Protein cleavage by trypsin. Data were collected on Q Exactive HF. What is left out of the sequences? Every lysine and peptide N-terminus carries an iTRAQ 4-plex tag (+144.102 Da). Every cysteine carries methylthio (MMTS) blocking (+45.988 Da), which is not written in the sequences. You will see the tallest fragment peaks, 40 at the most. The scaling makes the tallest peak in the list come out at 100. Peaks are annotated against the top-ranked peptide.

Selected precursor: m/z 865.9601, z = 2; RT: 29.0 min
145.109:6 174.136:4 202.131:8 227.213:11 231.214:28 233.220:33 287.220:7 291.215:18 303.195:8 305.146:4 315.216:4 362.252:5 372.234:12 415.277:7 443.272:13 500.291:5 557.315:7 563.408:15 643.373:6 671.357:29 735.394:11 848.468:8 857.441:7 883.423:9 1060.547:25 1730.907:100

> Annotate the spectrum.
291.215 -> y1 +K, 362.252 -> y2 +A, 735.394 -> y6, 848.468 -> y7 +I, 1060.547 -> y9 +PD, 202.131 -> b1 +G, 315.216 -> b2 +L, 372.234 -> b3 +G, 443.272 -> b4 +A, 500.291 -> b5 +G, 557.315 -> b6 +G, 671.357 -> b7 +N, 883.423 -> b9 +PD, 415.277 -> y3-18, 174.136 -> a1, 287.220 -> a2, 857.441 -> p-17^2, 1730.907 -> p, 145.109 -> whole tag

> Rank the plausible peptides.
1. GLGAGGNPDIGMNAAK: 99%